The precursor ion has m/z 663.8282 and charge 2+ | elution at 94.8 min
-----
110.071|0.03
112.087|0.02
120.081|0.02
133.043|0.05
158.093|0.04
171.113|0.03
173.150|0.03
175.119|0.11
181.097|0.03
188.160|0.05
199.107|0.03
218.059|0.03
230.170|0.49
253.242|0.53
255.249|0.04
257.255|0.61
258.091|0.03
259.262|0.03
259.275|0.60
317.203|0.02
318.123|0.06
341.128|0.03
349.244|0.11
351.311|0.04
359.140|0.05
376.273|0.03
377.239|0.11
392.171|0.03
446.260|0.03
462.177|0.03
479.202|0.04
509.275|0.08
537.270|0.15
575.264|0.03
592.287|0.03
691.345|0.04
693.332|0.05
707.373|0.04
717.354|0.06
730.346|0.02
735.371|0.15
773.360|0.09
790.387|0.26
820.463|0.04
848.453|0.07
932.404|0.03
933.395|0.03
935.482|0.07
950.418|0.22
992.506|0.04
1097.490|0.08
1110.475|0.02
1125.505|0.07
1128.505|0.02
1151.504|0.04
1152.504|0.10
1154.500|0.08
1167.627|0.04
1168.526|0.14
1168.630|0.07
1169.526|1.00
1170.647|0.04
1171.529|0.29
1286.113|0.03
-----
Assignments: 175.119 = y1, 392.171 = y3, 479.202 = y4, 592.287 = y5, 693.332 = y6, 790.387 = y7, 950.418 = y8, 377.239 = b1, 537.270 = b2, 735.371 = b4, 848.453 = b5, 935.482 = b6, 992.506 = b7, 158.093 = y1-NH3, 318.123 = y2-NH3, 462.177 = y4-NH3, 575.264 = y5-NH3, 773.360 = y7-NH3, 932.404 = y8-H2O, 933.395 = y8-NH3, 717.354 = b4-H2O, 349.244 = a1, 509.275 = a2, 707.373 = a4, 820.463 = a5, 341.128 = int(C[+57.0215]PT-H2O), 359.140 = int(C[+57.0215]PT), 112.087 = imm R-NH3, 120.081 = imm F, 133.043 = imm C(cam), 230.170 = tag ion
Peptide: [+229.1629]-FC[+57.0215]PTLSGC[+57.0215]R (prob. 0.99)
Elemental formula: C53[13C]4H92N15[15N]O16S2
Calculated monoisotopic mass: 1325.6423 Da
Error: -0.4 ppm
Explained intensity: 38%
Cleavages seen: 8 of 8
Measured neutral mass: 1325.642 Da

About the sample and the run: Source organism: Mytilus galloprovincialis. Mediterranean mussels were exposed for 7 and 28 days to seawater (control), an acetone solvent control, or 10 µg/L of the flame retardant TDCPP, and their gill proteomes were compared. Gill protein pools from the six treatments were labelled with TMT 6-plex, with one pool per treatment in each of three multiplexed experiments. Each experiment was split into eight high-pH reversed-phase fractions. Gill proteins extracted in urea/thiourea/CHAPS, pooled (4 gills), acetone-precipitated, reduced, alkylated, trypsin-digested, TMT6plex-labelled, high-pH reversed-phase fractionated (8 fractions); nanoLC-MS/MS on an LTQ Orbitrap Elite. Recorded for this sample: run type: fraction series; material: gills; mixed conditions: control, solvent control (acetone) and TDCPP 10 µg/L at 7 and 28 days; extract: high pH reversed-phase peptide fraction; fraction: fraction 7. Digestion: trypsin. Mass spectrometer: LTQ Orbitrap Elite.